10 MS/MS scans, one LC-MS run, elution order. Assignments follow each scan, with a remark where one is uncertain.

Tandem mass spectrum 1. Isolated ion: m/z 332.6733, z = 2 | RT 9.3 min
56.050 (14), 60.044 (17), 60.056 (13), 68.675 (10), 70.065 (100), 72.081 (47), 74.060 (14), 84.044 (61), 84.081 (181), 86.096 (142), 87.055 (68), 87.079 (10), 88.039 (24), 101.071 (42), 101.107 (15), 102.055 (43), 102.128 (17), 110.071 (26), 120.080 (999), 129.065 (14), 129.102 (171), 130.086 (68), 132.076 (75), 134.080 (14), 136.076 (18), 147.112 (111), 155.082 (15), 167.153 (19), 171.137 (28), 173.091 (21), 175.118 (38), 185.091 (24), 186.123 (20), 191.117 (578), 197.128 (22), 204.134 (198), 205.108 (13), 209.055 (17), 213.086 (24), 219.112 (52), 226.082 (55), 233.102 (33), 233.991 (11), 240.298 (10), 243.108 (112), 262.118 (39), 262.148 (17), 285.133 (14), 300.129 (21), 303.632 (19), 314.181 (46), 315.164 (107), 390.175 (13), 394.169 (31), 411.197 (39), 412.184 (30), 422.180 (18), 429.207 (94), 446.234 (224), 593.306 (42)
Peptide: AFGQGGK
Probability correct: 40%
Competing matches: none in contention
Assigned peaks: 147.112 -> y1 | 204.134 -> y2 | 446.234 -> y5 | 593.306 -> y6 | 219.112 -> b2 | 129.102 -> y1-H2O | 130.086 -> y1-NH3 | 186.123 -> y2-H2O | 429.207 -> y5-NH3 | 191.117 -> a2 | 243.108 -> internal-GQG | 300.129 -> internal-GQGG | 390.175 -> internal-FGQG | 84.044 -> Q-NH3 immonium | 84.081 -> K-NH3 immonium | 101.071 -> Q immonium | 101.107 -> K immonium | 120.080 -> F immonium

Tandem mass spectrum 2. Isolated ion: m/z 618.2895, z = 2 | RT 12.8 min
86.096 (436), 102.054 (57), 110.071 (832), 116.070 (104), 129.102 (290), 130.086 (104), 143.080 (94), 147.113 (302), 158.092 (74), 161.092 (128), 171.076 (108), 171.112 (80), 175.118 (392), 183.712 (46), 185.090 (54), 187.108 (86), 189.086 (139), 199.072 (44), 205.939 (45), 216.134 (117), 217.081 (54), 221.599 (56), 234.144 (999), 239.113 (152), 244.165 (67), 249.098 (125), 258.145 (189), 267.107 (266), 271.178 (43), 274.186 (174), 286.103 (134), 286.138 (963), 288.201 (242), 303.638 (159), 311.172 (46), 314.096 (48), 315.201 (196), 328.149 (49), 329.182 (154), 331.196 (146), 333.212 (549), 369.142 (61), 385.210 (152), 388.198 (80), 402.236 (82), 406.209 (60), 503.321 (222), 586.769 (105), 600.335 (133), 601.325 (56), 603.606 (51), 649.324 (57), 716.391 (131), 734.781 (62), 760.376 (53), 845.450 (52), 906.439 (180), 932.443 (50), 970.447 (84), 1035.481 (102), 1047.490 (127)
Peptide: STDSEVSQSPAK
Probability correct: 95%
Competing matches: none in contention
Calculated monoisotopic mass: 1234.5677 Da
From protein: CCR4-NOT transcription complex subunit 3 (CNOT3, O75175)
Assigned peaks: 147.113 -> y1 | 315.201 -> y3 | 402.236 -> y4 | 716.391 -> y7 | 1047.490 -> y10 | 189.086 -> b2 | 129.102 -> y1-H2O | 130.086 -> y1-NH3 | 385.210 -> y4-NH3 | 171.076 -> b2-H2O | 286.103 -> b3-H2O | 161.092 -> a2 | 102.054 -> E immonium

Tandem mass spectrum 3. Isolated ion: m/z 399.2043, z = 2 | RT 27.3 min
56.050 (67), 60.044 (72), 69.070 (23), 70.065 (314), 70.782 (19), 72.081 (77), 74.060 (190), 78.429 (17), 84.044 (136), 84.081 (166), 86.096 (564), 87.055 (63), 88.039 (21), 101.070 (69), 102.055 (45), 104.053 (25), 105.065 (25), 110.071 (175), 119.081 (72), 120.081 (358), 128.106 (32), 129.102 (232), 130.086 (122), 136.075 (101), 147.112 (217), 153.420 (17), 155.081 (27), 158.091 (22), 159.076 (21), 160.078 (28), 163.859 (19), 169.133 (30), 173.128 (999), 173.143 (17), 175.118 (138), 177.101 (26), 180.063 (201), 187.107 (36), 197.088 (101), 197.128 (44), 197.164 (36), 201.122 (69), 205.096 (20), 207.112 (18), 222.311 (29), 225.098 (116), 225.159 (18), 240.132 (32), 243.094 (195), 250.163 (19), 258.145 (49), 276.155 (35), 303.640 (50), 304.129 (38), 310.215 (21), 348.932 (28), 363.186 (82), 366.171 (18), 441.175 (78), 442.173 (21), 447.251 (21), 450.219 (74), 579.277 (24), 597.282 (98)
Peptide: SIFSSEK
Probability correct: 85%
Competing matches: none in contention
Calculated monoisotopic mass: 796.3967 Da
From protein: E3 SUMO-protein ligase RanBP2 (RANBP2, P49792)
Assigned peaks: 147.112 -> y1 | 276.155 -> y2 | 363.186 -> y3 | 450.219 -> y4 | 597.282 -> y5 | 201.122 -> b2 | 129.102 -> y1-H2O | 130.086 -> y1-NH3 | 258.145 -> y2-H2O | 579.277 -> y5-H2O | 60.044 -> a1 | 173.128 -> a2 | 84.044 -> E-H2O immonium | 84.081 -> K-NH3 immonium | 86.096 -> L/I immonium | 102.055 -> E immonium | 120.081 -> F immonium

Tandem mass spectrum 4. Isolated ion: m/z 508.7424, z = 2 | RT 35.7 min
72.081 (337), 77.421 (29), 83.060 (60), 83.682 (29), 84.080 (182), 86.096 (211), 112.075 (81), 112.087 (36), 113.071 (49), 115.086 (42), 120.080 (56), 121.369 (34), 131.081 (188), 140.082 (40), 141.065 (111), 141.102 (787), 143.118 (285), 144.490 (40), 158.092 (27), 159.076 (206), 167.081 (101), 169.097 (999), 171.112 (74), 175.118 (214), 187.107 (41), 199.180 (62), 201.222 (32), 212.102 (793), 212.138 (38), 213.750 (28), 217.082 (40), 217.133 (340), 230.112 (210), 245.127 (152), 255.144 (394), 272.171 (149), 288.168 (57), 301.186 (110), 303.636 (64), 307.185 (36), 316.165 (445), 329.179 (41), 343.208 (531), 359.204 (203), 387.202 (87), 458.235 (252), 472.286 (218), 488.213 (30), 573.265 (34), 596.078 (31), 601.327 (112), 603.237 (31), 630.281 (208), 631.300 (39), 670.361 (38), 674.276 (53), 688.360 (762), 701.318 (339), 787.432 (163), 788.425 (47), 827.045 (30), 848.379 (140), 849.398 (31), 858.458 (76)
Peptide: unassigned
A peptide near this m/z would explain some peaks: ASAVSELSPR (2+, m/z 508.77): 159.076 -> b2 | 175.118 -> y1 | 230.112 -> b3 | 272.171 -> y2 | 329.179 -> b4 | 359.204 -> y3 | 472.286 -> y4 | 601.327 -> y5 | 688.360 -> y6 | 787.432 -> y7

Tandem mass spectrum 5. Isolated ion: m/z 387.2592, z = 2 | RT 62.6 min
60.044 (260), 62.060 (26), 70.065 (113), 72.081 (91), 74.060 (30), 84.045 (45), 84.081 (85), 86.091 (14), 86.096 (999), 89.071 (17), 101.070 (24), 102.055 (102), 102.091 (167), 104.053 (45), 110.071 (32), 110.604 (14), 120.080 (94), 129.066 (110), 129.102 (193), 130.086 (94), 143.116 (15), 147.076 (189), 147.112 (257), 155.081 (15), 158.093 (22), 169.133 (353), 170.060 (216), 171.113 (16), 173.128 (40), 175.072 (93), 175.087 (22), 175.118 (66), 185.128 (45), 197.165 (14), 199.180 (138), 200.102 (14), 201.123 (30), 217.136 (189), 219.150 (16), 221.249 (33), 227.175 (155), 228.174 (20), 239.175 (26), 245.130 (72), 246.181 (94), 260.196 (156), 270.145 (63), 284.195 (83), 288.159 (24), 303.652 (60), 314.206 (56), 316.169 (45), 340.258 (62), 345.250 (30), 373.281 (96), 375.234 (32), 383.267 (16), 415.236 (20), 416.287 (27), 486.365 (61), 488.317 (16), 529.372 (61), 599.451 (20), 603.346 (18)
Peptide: SSLIILK
Probability correct: 35%
Competing matches: SSILIIK - 35%
I/L variants: identical fragment masses.
Assigned peaks for the first candidate: 147.112 -> y1 | 260.196 -> y2 | 373.281 -> y3 | 486.365 -> y4 | 599.451 -> y5 | 175.072 -> b2 | 288.159 -> b3 | 129.102 -> y1-H2O | 130.086 -> y1-NH3 | 270.145 -> b3-H2O | 60.044 -> a1 | 147.076 -> a2 | 173.128 -> internal-SL-CO | 199.180 -> internal-LI-CO | 201.123 -> internal-SL | 227.175 -> internal-LI | 314.206 -> internal-SLI | 340.258 -> internal-LII | 84.081 -> K-NH3 immonium | 86.096 -> L/I immonium

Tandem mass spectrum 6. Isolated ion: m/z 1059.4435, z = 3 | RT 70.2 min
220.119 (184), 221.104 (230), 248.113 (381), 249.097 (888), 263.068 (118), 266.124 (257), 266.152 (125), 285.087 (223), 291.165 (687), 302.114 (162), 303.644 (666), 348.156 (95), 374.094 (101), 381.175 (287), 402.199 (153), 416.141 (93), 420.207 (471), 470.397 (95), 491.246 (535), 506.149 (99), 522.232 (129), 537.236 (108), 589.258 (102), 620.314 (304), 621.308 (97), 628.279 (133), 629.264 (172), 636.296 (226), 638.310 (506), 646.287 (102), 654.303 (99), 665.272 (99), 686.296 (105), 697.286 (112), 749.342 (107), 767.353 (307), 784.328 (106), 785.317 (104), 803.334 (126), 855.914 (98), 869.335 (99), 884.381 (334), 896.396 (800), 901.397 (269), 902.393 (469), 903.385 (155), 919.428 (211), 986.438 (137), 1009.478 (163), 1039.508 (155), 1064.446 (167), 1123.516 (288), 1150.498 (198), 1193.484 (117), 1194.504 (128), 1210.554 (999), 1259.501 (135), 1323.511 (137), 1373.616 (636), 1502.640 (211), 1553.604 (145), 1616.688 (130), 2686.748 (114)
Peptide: unknown

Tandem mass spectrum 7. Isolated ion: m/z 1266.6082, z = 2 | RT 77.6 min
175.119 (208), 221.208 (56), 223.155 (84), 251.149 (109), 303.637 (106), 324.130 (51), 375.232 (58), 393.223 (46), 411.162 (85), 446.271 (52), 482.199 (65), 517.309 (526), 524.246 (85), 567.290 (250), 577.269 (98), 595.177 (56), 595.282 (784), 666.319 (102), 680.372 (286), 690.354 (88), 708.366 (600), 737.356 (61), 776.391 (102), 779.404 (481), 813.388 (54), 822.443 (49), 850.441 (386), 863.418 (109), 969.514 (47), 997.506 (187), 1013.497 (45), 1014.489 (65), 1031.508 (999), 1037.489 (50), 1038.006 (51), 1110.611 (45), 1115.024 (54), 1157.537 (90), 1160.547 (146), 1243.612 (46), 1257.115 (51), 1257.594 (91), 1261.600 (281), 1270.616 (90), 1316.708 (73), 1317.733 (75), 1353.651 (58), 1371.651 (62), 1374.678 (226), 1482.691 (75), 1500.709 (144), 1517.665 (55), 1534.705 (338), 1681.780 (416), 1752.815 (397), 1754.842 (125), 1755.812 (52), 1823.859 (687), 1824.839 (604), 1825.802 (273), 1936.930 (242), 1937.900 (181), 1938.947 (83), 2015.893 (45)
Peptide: unknown

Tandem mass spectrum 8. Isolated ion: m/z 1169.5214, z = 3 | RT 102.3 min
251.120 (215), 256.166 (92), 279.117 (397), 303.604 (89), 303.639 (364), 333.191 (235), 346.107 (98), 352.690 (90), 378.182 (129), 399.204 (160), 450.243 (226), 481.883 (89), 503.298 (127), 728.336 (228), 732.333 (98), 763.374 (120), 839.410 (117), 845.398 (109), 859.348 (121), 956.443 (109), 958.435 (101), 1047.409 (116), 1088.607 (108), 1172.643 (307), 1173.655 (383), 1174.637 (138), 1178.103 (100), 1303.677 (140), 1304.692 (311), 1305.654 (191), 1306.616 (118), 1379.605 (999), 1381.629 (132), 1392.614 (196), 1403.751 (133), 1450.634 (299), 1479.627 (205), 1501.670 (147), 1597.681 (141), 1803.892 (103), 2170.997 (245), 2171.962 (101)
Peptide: none found

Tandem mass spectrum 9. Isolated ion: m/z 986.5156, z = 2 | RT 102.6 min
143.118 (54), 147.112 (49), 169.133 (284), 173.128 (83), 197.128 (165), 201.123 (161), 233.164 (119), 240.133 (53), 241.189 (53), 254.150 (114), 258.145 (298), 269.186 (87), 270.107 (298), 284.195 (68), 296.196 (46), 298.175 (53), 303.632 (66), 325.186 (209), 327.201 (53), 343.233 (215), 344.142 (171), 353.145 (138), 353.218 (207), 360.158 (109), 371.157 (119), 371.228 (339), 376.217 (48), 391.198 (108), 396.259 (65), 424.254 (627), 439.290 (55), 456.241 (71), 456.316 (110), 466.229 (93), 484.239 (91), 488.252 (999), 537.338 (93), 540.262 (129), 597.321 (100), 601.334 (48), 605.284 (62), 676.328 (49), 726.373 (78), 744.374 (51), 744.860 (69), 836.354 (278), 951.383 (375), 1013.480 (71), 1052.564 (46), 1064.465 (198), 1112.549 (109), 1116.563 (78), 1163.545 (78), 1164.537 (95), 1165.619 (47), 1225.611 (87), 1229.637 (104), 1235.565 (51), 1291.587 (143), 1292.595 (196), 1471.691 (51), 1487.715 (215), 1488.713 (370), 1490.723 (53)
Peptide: none found
A peptide near this m/z would explain some peaks: IFPGDTILETGEVIPPM[+15.9949]K (2+, m/z 987.02): 147.112 -> y1 | 391.198 -> y3 | 488.252 -> y4 | 601.334 -> y5 | 1116.563 -> y10 | 1229.637 -> y11

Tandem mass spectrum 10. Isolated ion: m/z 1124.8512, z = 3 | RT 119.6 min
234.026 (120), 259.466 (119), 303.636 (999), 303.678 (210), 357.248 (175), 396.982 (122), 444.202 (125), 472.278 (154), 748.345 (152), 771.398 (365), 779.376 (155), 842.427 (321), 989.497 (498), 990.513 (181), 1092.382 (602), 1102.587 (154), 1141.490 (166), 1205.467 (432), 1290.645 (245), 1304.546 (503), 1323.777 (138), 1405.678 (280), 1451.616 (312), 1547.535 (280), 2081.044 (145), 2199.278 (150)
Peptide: unassigned

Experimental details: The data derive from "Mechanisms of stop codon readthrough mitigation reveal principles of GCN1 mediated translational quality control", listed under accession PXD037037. Species listed for the study: Caenorhabditis elegans and Homo sapiens. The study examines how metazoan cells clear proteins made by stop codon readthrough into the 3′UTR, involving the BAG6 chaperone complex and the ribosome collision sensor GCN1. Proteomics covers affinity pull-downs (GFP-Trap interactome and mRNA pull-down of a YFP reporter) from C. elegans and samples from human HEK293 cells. The proteins underwent trypsin digestion. Data were collected with HCD fragmentation on Q Exactive HF.